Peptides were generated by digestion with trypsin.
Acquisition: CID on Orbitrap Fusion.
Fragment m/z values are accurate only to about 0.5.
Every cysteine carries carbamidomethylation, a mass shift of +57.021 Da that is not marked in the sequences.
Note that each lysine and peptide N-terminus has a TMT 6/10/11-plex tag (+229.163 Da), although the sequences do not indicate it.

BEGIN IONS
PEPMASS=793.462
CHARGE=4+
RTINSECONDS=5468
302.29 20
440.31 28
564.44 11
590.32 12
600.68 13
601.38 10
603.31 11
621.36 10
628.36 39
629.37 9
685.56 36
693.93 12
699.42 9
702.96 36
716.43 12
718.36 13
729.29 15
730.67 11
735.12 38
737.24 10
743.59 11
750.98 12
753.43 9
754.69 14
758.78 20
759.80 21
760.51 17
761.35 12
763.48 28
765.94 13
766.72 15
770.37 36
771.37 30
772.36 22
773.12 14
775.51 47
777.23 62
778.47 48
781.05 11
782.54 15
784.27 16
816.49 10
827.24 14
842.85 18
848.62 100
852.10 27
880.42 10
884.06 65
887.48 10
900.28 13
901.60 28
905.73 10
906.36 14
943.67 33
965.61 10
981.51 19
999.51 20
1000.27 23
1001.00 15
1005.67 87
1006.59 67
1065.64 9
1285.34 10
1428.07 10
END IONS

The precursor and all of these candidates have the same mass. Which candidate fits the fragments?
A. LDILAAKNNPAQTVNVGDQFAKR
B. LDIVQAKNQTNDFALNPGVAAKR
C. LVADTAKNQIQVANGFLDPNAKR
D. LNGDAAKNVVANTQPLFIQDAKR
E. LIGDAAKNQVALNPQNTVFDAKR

Answer: E
Series b and y, matched ions: 7 for A, 10 for B, 10 for C, 12 for D and 25 for E.

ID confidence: near certain, 99%
Explained peaks:
mz,ion
302.29,y3 2+
564.44,b7 2+
590.32,y8 2+
603.31,y3
621.36,b8 2+
628.36,b4
629.37,b4 isotope
685.56,b9 2+
699.42,b5
702.96,y10 2+
718.36,y4
735.12,b10 2+
759.80,y11 2+
770.37,b6 or b11 2+
816.49,y12 2+
827.24,b12 2+
848.62,y19 3+
852.10,y13 2+
884.06,b13 2+
901.60,y14 2+
943.67,y22 3+
965.61,y15 2+
1065.64,y7